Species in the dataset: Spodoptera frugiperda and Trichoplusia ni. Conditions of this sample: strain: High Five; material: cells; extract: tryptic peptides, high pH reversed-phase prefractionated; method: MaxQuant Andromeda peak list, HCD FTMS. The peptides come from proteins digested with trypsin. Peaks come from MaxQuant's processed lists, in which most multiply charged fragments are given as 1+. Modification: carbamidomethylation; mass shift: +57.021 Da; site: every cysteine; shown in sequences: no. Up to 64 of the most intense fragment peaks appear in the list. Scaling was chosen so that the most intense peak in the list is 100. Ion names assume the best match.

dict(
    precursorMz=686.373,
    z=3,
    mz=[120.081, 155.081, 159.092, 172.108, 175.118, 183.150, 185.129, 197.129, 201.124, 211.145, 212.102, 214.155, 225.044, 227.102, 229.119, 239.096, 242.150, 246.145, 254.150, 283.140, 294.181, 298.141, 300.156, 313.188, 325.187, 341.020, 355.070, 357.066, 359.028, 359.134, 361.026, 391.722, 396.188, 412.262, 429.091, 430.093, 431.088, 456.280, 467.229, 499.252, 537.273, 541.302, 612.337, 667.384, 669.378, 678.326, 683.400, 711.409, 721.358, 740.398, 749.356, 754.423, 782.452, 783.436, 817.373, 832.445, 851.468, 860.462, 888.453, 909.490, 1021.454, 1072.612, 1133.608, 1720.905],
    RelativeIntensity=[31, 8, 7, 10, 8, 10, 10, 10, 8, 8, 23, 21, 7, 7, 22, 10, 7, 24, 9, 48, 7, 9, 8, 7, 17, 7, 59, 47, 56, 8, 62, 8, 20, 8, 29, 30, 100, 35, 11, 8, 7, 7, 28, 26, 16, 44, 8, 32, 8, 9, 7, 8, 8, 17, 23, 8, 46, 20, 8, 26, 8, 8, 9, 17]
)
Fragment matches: 246.15 = y2, 456.28 = y4, 667.38 = y6, 754.42 = y7, 851.47 = y8, 1133.61 = y11, 185.13 = b2, 300.16 = b3, 541.30 = b6, 612.34 = b7, 711.41 = b8, 782.45 = b9, 229.12 = y2-NH3, 242.15 = int(LGA), 283.14 = int(PGQ), 313.19 = int(LGAA), 325.19 = int(NPL), 396.19 = int(PSPN), 467.23 = int(PGQPS)
Suggested sequence: LADLGAAVAAAPGQPSPNPLNL
Certainty: almost certain
PTMs: none
Formula: C91H149N25O29
Backbone bonds with an ion: 12 of 21
Protein match: Very long-chain specific acyl-CoA dehydrogenase, mitochondrial (LOC113500974, A0A7E5WBC8)
Species: Trichoplusia ni
Order not fixed by the main ion series: L1-A2, L4-A6, P12-Q14, P17-N18, P19-L20, N21-L22